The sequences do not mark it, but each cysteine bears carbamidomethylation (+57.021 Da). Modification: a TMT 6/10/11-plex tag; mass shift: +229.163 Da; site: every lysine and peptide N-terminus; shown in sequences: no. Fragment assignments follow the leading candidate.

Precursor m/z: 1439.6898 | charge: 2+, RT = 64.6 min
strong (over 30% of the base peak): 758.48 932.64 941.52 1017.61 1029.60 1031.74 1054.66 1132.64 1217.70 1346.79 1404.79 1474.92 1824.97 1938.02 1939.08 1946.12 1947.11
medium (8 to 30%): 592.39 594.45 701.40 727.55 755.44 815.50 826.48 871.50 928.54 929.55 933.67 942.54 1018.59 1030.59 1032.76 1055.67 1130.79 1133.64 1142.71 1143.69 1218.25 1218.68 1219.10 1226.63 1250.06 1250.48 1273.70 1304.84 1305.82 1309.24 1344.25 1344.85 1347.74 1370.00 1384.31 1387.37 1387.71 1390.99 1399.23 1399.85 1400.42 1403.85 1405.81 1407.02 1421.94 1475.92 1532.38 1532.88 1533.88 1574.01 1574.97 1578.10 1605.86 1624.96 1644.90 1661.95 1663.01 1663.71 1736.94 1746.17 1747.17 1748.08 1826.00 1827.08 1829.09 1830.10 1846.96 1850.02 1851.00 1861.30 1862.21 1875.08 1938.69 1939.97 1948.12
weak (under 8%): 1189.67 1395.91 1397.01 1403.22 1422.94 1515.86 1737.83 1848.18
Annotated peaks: 701.40: y6, 758.48: y7, 871.50: y8, 928.54: y9, 1029.60: y10, 1142.71: y11, 1273.70: y12, 1404.79: y13, 1532.88: y14, 1661.95: y15, 1824.97: y16, 1938.02: y17, 592.39: b3, 755.44: b4, 826.48: b5, 941.52: b6, 1054.66: b7, 1217.70: b8, 1346.79: b9, 1474.92: b10, 1605.86: b11, 1736.94: b12, 1850.02: b13, 1387.71: y13-NH3, 1515.86: y14-NH3, 1644.90: y15-NH3, 727.55: a4, 1189.67: a8, 929.55: y9 iso1, 942.54: b6 iso1, 1030.59: y10 iso1, 1055.67: b7 iso1, 1143.69: y11 iso1, 1347.74: b9 iso1, 1405.81: y13 iso1, 1475.92: b10 iso1, 1533.88: y14 iso1, 1663.01: y15 iso1, 1737.83: b12 iso1, 1826.00: y16 iso1, 1851.00: b13 iso1
Possible peptides: {"SFQYADIYEQMMLTGLGPACPTR": "very high"}
Mods: only the fixed ones
Molecular formula: C124[13C]4H197N30[15N]O38S3
Monoisotopic mass: 2877.3702 Da
Cleavages seen: 15 of 22
From protein: Microtubule-associated protein 1A (Map1a, Q9QYR6)
Position in protein: 1935-1957
Organism: Mus musculus
Order taken from the database: S1-Q3, P18-R23

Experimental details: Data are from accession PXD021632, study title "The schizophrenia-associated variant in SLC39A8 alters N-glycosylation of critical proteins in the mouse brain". The sample analysed here came from Mus musculus. The study asks whether the schizophrenia-associated A391T variant of the manganese transporter SLC39A8 changes protein N-glycosylation in the brain, using homozygous knock-in mice compared with wild type. Cortex N-glycopeptides from several mice were enriched, TMT-labelled, pooled and fractionated by high-pH reversed phase. These runs are fractions of one multiplexed pool. Sample conditions: material: cerebral cortex; time: adult; extract: N-glycopeptides (HILIC and multi-lectin enrichment, PNGase F deglycosylated); fraction: 14. The proteins had been digested by trypsin. Instrument: Orbitrap Fusion Lumos, CID. Fragment tolerance: 0.5 m/z.